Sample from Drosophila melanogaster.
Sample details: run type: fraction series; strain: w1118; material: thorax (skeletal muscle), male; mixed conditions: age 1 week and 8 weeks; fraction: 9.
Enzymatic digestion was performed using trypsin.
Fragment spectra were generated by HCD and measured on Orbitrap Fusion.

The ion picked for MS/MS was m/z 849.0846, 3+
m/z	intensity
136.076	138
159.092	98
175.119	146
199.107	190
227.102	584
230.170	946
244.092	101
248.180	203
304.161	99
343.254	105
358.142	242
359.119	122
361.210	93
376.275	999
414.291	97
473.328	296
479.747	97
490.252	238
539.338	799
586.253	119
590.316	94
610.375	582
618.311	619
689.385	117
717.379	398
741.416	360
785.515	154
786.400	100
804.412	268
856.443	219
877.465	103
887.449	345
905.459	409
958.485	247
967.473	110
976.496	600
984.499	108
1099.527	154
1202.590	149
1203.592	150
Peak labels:
  376.275 y1 +K[+229.1629]
  539.338 y2 +Y
  610.375 y3 +A
  741.416 y4 +M
  856.443 y5 +D
  984.499 y6 +Q
  1099.527 y7 +D
  361.210 b1 +[+229.1629]-M
  490.252 b2 +E
  618.311 b3 +Q
  717.379 b4 +V
  804.412 b5 +S
  905.459 b6 +T
  976.496 b7 +A
  1202.590 b9 +PE
  967.473 y6-NH3
  786.400 b5-H2O
  887.449 b6-H2O
  958.485 b7-H2O
  590.316 a3
  689.385 a4
  877.465 a6
  199.107 PE-CO internal
  227.102 PE internal
  244.092 DQ internal
  358.142 PEM internal
  359.119 DQD internal
  586.253 PEMLD internal
  136.076 immonium Y
  230.170 whole tag
  1203.592 b9 13C
Possible identities:
* [+229.1629]-MEQVSTAPEMLDQDMAYK[+229.1629]	near certain
Mods: a TMT 6/10/11-plex tag on the N-terminus and a TMT 6/10/11-plex tag on K18 | Matched intensity: 88% | Backbone bonds with an ion: 15 of 17 | Protein: NAD kinase 2, mitochondrial (Nadk2, A0A0B4KEG0) | Residues: 212-229 | Protein's organism: Drosophila melanogaster | Precursor neutral mass: 2544.232 Da